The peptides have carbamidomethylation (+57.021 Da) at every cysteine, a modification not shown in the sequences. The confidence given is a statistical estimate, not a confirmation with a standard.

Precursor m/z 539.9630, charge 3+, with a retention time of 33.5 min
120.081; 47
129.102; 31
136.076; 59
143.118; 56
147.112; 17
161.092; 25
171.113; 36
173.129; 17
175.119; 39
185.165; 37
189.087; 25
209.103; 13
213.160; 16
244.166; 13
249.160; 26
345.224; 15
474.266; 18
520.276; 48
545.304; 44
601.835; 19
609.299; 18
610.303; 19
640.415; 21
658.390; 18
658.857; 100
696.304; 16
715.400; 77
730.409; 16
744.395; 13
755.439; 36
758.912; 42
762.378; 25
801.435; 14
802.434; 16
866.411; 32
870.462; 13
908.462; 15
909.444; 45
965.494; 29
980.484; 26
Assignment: TSINQRYPLAEVAR
Estimated probability: 0.99
Modified residues: none
Molecular formula: C70H116N22O22
Monoisotopic mass: 1616.8635 Da
Mass error: +2.3 ppm
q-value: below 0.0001
Order not shown by the fragments: Q5-Y7, V12-A13
Ion assignments:
Imm-Y	136.08
internal-VA-CO	143.12
a2	161.09
internal-VA	171.11
y1	175.12
b2	189.09
y3	345.22
y4	474.27
y5	545.30
y10++	601.84
y6	658.39
y11++	658.86
y12++	715.40
y7	755.44
y13++	758.91

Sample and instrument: Taxonomy: Burkholderia sp. H5.7(2011). Experimental condition: strain: SRS-46; genome: SAMN08567954; material: cells; treatment: uranyl nitrate; dose: 1000 µM uranium; time: 1 day; medium: 4 M medium with 0.04% yeast extract. The peptides come from proteins digested with trypsin. Instrument: Q Exactive.